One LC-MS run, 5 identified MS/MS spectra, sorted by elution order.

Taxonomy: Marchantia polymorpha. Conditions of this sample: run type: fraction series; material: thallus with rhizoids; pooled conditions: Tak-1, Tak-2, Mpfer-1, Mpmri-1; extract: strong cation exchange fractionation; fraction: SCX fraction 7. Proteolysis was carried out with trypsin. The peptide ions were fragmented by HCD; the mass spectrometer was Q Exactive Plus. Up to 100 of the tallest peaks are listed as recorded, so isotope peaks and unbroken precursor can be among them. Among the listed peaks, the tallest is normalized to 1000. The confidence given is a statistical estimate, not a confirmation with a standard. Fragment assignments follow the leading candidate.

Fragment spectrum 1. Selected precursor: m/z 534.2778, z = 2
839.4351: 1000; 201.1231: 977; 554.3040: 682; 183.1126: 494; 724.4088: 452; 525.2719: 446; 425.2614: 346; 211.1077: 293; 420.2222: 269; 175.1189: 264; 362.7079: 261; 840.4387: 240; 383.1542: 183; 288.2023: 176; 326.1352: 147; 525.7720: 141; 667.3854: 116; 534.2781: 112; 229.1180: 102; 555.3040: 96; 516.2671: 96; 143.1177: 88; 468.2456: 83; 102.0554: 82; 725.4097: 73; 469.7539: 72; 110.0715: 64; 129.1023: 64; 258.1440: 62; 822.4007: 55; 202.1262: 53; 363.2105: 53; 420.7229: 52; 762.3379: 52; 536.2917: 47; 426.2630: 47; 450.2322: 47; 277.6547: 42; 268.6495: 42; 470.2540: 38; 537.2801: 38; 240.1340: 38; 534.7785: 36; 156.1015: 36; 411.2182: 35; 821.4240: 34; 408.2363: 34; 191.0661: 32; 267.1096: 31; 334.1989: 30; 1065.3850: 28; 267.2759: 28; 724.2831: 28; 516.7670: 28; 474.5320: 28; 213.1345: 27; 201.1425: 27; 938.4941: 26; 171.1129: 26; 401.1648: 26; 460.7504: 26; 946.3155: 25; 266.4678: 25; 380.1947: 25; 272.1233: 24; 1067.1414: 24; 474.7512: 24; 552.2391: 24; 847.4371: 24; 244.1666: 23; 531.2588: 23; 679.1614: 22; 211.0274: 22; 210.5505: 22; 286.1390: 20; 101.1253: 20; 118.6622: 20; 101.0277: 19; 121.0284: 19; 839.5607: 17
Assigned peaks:
mz,ion
175.1189,y1 +R
288.2023,y2 +I
425.2614,y3 +H
554.3040,y4 +E
277.6547,y4^2+
667.3854,y5 +I
334.1989,y5^2+
724.4088,y6 +G
362.7079,y6^2+
839.4351,y7 +D
420.2222,y7^2+
938.4941,y8 +V
469.7539,y8^2+
229.1180,b2 +EV
401.1648,b4 +DG
408.2363,y3-17
536.2917,y4-18
537.2801,y4-17
268.6495,y4-18^2+
821.4240,y7-18
822.4007,y7-17
411.2182,y7-18^2+
460.7504,y8-18^2+
211.1077,b2-18
326.1352,b3-18
383.1542,b4-18
762.3379,b7-18
102.0554,a1
201.1231,a2
525.2719,p-18^2+
534.2781,p^2+
143.1177,GI-28 internal
171.1129,GI internal
267.1096,EH internal
272.1233,VDG internal
286.1390,DGI internal
380.1947,IEH internal
110.0715,immonium H
202.1262,a2 M+1
363.2105,y6^2+ M+1
420.7229,y7^2+ M+1
426.2630,y3 M+1
470.2540,y8^2+ M+1
525.7720,p-18^2+ M+1
534.7785,p^2+ M+1
555.3040,y4 M+1
725.4097,y6 M+1
840.4387,y7 M+1
Candidate peptides: {"EVDGIEHIR": 0.99}

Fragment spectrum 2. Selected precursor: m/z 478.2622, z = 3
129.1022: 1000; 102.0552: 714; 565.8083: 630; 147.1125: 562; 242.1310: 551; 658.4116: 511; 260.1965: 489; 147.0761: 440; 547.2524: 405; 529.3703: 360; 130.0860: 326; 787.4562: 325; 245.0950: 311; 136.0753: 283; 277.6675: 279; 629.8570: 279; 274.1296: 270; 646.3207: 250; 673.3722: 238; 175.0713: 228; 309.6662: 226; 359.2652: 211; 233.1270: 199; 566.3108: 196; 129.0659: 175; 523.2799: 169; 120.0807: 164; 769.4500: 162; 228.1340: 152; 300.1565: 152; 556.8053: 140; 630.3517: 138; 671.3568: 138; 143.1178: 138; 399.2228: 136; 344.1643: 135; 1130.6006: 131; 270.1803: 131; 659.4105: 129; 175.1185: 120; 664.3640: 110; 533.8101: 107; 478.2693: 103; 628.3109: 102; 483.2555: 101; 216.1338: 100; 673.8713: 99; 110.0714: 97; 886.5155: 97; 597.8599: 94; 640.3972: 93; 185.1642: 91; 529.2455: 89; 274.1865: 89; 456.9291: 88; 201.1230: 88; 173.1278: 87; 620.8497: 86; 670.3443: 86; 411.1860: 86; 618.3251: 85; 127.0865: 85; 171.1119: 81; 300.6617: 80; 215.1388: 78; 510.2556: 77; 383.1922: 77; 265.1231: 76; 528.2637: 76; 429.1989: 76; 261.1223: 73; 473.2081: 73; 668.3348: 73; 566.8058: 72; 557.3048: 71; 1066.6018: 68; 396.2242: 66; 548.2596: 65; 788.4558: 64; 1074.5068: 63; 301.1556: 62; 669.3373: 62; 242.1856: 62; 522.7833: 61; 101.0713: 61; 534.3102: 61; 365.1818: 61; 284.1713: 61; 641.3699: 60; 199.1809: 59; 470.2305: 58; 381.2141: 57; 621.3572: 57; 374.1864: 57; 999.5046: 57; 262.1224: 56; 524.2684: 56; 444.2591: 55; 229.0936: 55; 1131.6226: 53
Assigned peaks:
mz,ion
147.1125,y1 +K
260.1965,y2 +I
359.2652,y3 +V
529.3703,y5 +GL
658.4116,y6 +E
787.4562,y7 +E
886.5155,y8 +V
1130.6006,y10 +PM[Oxidation]
565.8083,y10^2+
629.8570,y11^2+ +K
673.3722,y12^2+ +S
175.0713,b2 +SS
547.2524,b5 +KPM[Oxidation]
274.1296,b5^2+
646.3207,b6 +V
1074.5068,b10
129.1022,y1-18
130.0860,y1-17
242.1856,y2-18
640.3972,y6-18
769.4500,y7-18
533.8101,y10-64^2+
556.8053,y10-18^2+
597.8599,y11-64^2+
620.8497,y11-18^2+
641.3699,y12-64^2+
664.3640,y12-18^2+
383.1922,b4-17
483.2555,b5-64
529.2455,b5-18
265.1231,b5-18^2+
628.3109,b6-18
147.0761,a2
618.3251,a6
456.9291,p-64^3+
143.1178,GL-28 internal
171.1119,GL internal
216.1338,SK internal
245.0950,PM[Oxidation] internal
270.1803,GLV internal
300.1565,EGL internal
344.1643,PM[Oxidation]V internal
399.2228,EGLV internal
429.1989,EEGL internal
473.2081,PM[Oxidation]VE internal
102.0552,immonium E
534.3102,y10-64^2+ M+1
548.2596,b5 M+1
557.3048,y10-18^2+ M+1
566.3108,y10^2+ M+1
621.3572,y11-18^2+ M+1
659.4105,y6 M+1
673.8713,y12^2+ M+1
788.4558,y7 M+1
Candidate peptides: {"SSKPM[Oxidation]VEEGLVIK": 0.99}

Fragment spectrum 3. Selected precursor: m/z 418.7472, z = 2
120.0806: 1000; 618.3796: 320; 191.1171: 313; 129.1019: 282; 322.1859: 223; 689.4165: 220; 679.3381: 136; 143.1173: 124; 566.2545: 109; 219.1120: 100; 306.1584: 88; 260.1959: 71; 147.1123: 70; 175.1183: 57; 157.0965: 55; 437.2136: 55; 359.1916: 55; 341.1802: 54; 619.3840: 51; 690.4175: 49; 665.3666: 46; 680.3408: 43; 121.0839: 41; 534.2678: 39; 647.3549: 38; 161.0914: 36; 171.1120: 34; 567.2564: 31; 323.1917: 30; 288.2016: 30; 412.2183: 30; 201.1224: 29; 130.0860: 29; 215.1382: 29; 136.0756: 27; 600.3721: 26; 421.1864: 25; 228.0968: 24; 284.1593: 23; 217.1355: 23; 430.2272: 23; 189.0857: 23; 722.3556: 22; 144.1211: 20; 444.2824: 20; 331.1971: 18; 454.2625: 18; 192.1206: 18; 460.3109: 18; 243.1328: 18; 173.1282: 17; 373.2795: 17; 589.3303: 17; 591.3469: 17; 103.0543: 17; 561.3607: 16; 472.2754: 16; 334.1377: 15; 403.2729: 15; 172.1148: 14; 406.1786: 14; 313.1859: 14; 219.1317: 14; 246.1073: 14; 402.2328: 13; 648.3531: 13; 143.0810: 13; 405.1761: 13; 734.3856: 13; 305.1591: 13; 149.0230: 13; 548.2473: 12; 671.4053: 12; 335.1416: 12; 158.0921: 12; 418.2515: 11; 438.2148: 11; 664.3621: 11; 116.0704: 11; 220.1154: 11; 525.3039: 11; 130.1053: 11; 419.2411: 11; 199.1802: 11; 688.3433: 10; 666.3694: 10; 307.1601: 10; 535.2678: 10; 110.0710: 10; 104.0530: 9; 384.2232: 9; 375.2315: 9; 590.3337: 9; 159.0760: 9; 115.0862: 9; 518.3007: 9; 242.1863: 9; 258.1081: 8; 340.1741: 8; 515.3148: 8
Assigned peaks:
mz,ion
147.1123,y1 +K
260.1959,y2 +I
373.2795,y3 +L
460.3109,y4 +S
561.3607,y5 +T
618.3796,y6 +G
689.4165,y7 +A
219.1120,b2 +FA
129.1019,y1-18
130.0860,y1-17
242.1863,y2-18
600.3721,y6-18
671.4053,y7-18
191.1171,a2
159.0760,GT internal
161.0914,TS-28 internal
173.1282,SL-28 internal
189.0857,TS internal
201.1224,SL internal
228.0968,GTS-18 internal
246.1073,GTS internal
359.1916,GTSL internal
120.0806,immonium F
121.0839,immonium F M+1
130.1053,y1-18 M+1
192.1206,a2 M+1
220.1154,b2 M+1
619.3840,y6 M+1
690.4175,y7 M+1
Candidate peptides: {"FAGTSLIK": 0.99}

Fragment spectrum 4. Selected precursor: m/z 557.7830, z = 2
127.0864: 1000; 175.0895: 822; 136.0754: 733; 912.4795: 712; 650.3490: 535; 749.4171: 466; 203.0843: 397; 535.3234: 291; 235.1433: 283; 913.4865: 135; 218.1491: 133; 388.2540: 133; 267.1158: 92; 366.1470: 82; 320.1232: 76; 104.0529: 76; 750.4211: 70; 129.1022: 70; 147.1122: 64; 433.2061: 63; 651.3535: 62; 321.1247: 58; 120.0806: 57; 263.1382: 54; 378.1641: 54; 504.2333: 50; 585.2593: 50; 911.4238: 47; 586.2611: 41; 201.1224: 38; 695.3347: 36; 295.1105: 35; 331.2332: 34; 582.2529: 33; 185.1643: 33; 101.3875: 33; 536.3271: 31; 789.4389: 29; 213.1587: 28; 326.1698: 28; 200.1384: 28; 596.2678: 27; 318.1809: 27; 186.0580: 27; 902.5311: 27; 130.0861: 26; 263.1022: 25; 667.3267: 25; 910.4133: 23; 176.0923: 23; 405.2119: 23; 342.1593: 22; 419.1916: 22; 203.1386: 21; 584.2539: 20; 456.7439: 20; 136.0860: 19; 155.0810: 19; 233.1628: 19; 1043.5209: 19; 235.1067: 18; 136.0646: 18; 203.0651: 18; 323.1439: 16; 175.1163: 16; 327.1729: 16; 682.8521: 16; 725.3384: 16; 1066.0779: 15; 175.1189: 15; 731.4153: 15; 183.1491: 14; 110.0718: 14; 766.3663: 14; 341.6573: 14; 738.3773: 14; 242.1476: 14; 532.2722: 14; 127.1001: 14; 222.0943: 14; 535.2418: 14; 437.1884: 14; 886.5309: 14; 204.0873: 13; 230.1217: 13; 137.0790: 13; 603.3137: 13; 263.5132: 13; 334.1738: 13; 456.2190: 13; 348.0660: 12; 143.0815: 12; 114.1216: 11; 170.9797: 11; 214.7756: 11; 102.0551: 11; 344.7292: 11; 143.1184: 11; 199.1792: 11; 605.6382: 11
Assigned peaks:
mz,ion
147.1122,y1 +K
218.1491,y2 +A
331.2332,y3 +L
388.2540,y4 +G
535.3234,y5 +F
650.3490,y6 +D
749.4171,y7 +V
912.4795,y8 +Y
456.7439,y8^2+
1043.5209,y9 +M
203.0843,b2 +AM
366.1470,b3 +Y
129.1022,y1-18
130.0861,y1-17
200.1384,y2-18
201.1224,y2-17
175.0895,a2
235.1067,DF-28 internal
235.1433,YV-28 internal
242.1476,GLA internal
263.1022,DF internal
263.1382,YV internal
267.1158,MY-28 internal
295.1105,MY internal
318.1809,FGL internal
320.1232,DFG internal
378.1641,YVD internal
419.1916,VDFG internal
433.2061,DFGL internal
104.0529,immonium M
120.0806,immonium F
136.0754,immonium Y
137.0790,immonium Y M+1
176.0923,a2 M+1
204.0873,b2 M+1
536.3271,y5 M+1
651.3535,y6 M+1
750.4211,y7 M+1
913.4865,y8 M+1
Candidate peptides: {"AMYVDFGLAK": 0.99}

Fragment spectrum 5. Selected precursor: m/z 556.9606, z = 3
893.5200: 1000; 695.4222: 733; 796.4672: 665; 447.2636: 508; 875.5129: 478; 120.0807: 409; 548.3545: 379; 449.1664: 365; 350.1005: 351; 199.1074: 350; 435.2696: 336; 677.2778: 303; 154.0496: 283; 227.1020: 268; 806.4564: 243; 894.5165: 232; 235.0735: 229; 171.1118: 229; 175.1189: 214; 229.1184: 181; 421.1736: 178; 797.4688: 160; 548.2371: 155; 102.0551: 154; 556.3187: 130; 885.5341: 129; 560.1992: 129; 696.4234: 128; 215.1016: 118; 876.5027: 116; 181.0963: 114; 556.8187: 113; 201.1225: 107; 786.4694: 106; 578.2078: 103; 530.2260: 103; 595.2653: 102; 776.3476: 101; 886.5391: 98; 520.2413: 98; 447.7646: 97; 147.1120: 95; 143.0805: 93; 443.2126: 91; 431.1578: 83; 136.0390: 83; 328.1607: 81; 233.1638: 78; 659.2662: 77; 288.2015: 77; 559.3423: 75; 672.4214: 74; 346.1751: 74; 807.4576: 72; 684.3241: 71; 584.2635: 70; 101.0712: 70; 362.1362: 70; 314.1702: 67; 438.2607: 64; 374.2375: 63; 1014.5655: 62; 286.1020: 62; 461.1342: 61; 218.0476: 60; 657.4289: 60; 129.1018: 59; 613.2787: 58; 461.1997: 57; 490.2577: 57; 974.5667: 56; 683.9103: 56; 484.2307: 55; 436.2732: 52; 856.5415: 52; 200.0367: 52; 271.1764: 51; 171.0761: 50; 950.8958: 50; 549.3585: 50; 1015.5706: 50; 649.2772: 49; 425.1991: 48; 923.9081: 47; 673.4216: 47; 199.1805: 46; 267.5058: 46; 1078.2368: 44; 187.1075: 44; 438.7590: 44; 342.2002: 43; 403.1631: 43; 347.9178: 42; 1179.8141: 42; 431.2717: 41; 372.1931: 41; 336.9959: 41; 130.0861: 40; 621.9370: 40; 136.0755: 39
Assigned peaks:
mz,ion
175.1189,y1 +R
288.2015,y2 +I
435.2696,y3 +F
548.3545,y4 +L
695.4222,y5 +F
796.4672,y6 +T
893.5200,y7 +P
447.2636,y7^2+
235.0735,b2 +SM[Oxidation]
350.1005,b3 +D
449.1664,b4 +V
548.2371,b5 +V
677.2778,b6 +E
776.3476,b7 +V
271.1764,y2-17
875.5129,y7-18
438.2607,y7-18^2+
171.0761,b2-64
286.1020,b3-64
431.1578,b4-18
530.2260,b5-18
613.2787,b6-64
659.2662,b6-18
421.1736,a4
520.2413,a5
171.1118,PT-28 internal
181.0963,PT-18 internal
187.1075,DV-28 internal
199.1074,PT internal
201.1225,VE-28 internal
215.1016,DV internal
229.1184,VE internal
314.1702,DVV internal
346.1751,PTF internal
362.1362,M[Oxidation]DV internal
443.2126,DVVE internal
102.0551,immonium E
120.0807,immonium F
436.2732,y3 M+1
438.7590,y7-18^2+ M+1
447.7646,y7^2+ M+1
549.3585,y4 M+1
696.4234,y5 M+1
797.4688,y6 M+1
894.5165,y7 M+1
Candidate peptides: {"SM[Oxidation]DVVEVPTFLFIR": 0.99}